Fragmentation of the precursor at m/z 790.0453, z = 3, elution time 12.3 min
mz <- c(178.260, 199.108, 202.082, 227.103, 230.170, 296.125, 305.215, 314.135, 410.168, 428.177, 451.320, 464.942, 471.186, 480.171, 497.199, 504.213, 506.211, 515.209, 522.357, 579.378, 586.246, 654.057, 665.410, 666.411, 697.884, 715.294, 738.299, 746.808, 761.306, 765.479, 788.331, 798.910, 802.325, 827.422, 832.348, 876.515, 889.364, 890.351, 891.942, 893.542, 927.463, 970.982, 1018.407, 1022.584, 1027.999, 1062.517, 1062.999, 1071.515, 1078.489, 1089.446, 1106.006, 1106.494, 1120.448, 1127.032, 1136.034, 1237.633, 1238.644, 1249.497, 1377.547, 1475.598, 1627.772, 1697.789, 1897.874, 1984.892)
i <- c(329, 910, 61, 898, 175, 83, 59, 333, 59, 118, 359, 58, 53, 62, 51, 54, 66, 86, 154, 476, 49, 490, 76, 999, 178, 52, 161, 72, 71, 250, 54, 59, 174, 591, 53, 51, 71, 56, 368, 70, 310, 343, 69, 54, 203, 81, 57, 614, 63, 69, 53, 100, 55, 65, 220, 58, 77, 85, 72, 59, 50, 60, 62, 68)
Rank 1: PESNSAEGSDRSEEQVSGAK(+304.21) (almost certain, 99%)
Modified residues: a TMTpro tag on K20 | Formula: C88[13C]7H155N27[15N]2O41 | Error: +1.3 ppm | Explained intensity: 77% | Neutral mass: 2367.114 Da | Residues the ladder does not order: S9-D10, S12-E13
What each peak is: a2 = 199.108, int SN = 202.082, b2 = 227.103, b3-H2O = 296.125, cleaved tag = 305.215, b3 = 314.135, b4-H2O = 410.168, b4 = 428.177, y1 = 451.320, b5-H2O = 497.199, b5 = 515.209, y2 = 522.357, y3 = 579.378, b6 = 586.246, y4 = 666.411, y10 2+ = 697.884, b7 = 715.294, b14 2+ = 738.299, y5 = 765.479, y12 2+ = 798.910, b15 2+ = 802.325, y13 2+ = 827.422, y6-NH3 = 876.515, y14 2+ = 891.942, y6 = 893.542, y15 2+ = 927.463, y16 2+ = 970.982, y7 = 1022.584, y17 2+ = 1027.999, y18-H2O 2+ = 1062.517, y18-NH3 2+ = 1062.999, y18 2+ = 1071.515, y19-H2O 2+ = 1127.032, y19 2+ = 1136.034, y9 = 1238.644, b14 = 1475.598

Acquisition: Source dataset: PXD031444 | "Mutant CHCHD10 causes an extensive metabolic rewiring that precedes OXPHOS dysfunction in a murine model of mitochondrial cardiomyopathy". Species sampled: Mus musculus. Sample conditions: material: heart. Enzymatic digestion was performed using trypsin. These are HCD spectra acquired on Orbitrap Fusion Lumos.